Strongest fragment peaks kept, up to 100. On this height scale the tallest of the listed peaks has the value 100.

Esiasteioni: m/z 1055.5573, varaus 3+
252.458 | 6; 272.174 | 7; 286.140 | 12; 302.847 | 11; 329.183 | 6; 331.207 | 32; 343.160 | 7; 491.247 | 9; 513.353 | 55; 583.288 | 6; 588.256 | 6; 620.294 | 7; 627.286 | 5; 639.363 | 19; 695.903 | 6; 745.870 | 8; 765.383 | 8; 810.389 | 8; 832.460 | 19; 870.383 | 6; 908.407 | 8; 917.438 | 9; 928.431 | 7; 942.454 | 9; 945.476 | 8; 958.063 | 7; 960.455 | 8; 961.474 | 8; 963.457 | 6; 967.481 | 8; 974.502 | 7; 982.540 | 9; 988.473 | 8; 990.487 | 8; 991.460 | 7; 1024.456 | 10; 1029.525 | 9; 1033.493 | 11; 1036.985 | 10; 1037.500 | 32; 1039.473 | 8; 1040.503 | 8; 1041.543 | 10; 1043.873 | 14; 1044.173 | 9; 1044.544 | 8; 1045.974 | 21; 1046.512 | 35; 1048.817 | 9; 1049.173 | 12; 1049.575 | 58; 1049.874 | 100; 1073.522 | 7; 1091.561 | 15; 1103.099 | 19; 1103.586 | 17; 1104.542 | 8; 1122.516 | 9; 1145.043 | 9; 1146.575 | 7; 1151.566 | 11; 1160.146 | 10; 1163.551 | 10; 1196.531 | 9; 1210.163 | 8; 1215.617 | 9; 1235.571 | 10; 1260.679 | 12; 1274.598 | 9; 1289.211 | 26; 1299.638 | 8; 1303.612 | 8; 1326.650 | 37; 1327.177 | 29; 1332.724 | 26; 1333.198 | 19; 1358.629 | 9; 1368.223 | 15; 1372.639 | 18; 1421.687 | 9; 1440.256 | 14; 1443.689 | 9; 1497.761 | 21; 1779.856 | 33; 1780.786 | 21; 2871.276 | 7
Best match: (+42.01)-KDGSASGTTLLEALDC(+57.02)ILPPTRPTDKPLR [75%]; else K(+42.01)DGSASGTTLLEALDC(+57.02)ILPPTRPTDKPLR [15%]; else something else [10%]
The site of the modification is ambiguous.
Organism: Mus musculus
Identified fragments under the best match: 286.140 (b2); 343.160 (b3); 513.353 (y4); 588.256 (b6); 627.286 (b7-18); 639.363 (y11^2+); 695.903 (y12^2+); 832.460 (y14^2+); 942.454 (b10-18); 960.455 (b10); 1041.543 (b20^2+); 1049.575 (precursor-18^3+); 1049.874 (precursor-17^3+); 1073.522 (b11); 1103.099 (y19^2+); 1210.163 (y21^2+); 1260.679 (y22^2+); 1289.211 (y23^2+); 1326.650 (b25^2+); 1332.724 (y24^2+); 1368.223 (y25^2+); 1440.256 (y27^2+); 1497.761 (y28^2+)

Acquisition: Sample species: Mus musculus. Experimental condition: strain: C57BL/6; material: jejunum enterocytes. Protease used: trypsin. Fragmented using HCD.